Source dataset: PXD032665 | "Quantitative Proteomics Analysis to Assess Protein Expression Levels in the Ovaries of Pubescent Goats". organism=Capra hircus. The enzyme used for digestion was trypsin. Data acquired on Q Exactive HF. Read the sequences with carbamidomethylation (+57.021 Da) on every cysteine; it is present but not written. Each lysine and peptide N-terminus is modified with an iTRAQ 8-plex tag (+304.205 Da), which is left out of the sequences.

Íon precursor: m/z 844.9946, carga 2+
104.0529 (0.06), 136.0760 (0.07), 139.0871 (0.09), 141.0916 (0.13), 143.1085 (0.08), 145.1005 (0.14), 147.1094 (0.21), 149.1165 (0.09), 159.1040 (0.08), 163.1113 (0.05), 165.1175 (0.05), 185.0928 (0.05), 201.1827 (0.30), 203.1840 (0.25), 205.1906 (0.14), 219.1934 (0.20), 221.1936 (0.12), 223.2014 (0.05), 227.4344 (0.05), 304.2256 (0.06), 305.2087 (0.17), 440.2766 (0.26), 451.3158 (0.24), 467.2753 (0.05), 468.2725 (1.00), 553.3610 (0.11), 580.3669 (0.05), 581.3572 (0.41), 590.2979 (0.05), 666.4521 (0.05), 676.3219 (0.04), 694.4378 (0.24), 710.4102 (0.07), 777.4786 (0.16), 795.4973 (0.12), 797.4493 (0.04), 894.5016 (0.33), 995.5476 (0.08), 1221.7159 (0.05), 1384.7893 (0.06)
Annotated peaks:
m/z 451.32: y1
m/z 710.41: y3
m/z 797.45: y4
m/z 894.50: y5
m/z 995.55: y6
m/z 1221.72: y8
m/z 468.27: b1
m/z 581.36: b2
m/z 694.44: b3
m/z 795.50: b4
m/z 777.48: b4-H2O
m/z 440.28: a1
m/z 553.36: a2
m/z 666.45: a3
m/z 185.09: internal-PS
m/z 104.05: imm. M
m/z 136.08: imm. Y
Plausible peptides:
1. YILTPSMQK (prob. 99%)
Calculated mass: 1687.9792 Da | Share of listed intensity explained: 57% | Backbone bonds with an ion: 7 of 8 | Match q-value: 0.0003 | Residues the ladder does not order: M7-Q8